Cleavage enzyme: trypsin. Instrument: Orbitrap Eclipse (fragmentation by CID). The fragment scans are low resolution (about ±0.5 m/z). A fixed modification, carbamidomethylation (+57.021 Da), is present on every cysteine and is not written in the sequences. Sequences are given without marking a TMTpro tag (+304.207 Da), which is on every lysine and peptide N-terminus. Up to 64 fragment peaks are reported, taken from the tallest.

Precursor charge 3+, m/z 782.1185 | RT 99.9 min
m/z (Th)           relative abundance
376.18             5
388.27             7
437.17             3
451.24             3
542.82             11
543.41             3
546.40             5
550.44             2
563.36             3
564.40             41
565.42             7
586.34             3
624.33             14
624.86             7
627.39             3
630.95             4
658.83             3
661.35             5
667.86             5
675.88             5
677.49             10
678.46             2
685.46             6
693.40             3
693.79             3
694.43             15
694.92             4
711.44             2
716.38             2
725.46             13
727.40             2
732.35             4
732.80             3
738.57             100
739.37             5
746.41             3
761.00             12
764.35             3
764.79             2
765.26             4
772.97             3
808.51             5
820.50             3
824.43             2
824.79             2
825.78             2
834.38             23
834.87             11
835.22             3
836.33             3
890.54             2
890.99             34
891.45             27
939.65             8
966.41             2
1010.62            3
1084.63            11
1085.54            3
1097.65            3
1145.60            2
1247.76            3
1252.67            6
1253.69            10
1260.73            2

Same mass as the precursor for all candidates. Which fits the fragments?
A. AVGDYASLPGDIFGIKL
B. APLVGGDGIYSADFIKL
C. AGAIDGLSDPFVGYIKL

The answer is B. How many b and y ions does each candidate match? 4 for A, 15 for B and 5 for C.

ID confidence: firm
Explained peaks: 376.18 (b1), 542.82 (b9++), 546.40 (y2-H2O), 564.40 (y2), 565.42 (y2 isotope), 586.34 (b3), 624.33 (b10++), 630.95 (y8++), 667.86 (b11++), 677.49 (y3), 678.46 (y3 isotope), 685.46 (b4), 694.43 (b12-H2O++), 725.46 (b5-NH3), 761.00 (b13++), 834.38 (b14++), 890.99 (b15++), 939.65 (y5), 1010.62 (y6), 1084.63 (b9), 1085.54 (b9 isotope), 1097.65 (y7), 1247.76 (b10), 1260.73 (y8)